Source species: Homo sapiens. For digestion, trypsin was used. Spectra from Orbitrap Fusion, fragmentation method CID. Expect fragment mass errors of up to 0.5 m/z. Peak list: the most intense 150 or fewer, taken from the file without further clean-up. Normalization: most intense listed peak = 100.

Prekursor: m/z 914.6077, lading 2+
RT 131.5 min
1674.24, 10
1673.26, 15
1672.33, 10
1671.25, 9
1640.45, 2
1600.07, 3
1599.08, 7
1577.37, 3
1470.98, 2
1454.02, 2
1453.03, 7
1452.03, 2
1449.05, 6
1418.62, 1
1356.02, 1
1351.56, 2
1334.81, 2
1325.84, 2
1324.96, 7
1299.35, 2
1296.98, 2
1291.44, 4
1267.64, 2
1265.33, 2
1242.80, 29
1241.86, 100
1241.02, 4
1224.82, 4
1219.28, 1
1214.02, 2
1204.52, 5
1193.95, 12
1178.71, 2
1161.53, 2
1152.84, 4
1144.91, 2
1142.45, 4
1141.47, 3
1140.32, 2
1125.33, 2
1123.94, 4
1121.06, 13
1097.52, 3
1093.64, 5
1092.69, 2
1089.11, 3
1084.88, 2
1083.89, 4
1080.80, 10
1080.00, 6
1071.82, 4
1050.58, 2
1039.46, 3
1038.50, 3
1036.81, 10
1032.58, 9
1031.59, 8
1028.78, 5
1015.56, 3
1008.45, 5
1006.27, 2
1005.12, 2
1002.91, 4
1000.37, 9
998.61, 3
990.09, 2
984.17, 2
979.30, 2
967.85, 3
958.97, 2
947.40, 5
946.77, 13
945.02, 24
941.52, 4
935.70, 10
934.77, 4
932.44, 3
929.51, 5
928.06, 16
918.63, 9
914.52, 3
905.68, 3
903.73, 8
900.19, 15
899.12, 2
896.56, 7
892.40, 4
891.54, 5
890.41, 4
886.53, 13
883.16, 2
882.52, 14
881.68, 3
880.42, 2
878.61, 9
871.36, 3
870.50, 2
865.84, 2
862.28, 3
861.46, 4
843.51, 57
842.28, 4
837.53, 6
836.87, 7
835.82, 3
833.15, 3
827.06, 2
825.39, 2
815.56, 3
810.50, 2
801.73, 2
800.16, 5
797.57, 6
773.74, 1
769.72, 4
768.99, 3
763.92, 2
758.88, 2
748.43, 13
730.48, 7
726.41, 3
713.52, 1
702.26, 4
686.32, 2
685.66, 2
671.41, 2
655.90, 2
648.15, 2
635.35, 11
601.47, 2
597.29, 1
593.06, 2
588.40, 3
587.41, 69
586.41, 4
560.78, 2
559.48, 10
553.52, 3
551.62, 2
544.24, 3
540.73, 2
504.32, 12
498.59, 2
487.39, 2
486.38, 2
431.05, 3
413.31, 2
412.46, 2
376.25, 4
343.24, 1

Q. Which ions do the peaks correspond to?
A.
mz,ion
1241.86,y9
587.41,b1
843.51,y5-H2O
1242.80,y9 isotope
748.43,y4
1193.95,b7
504.32,y2
635.35,y3
559.48,a1
1080.80,b6
918.63,y6
1031.59,y7
1453.03,b9
730.48,y4-H2O
1324.96,b8
797.57,b3
1224.82,y9-NH3
376.25,y1
588.40,b1 isotope
486.38,y2-H2O
1325.84,b8 isotope
1454.02,b9 isotope

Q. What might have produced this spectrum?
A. (+229.16)-K(+229.16)PIIGILMQK(+229.16)
Confidence: 0.99

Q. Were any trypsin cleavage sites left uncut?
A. None present.

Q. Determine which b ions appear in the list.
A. b1, b3, b6, b7, b8 and b9.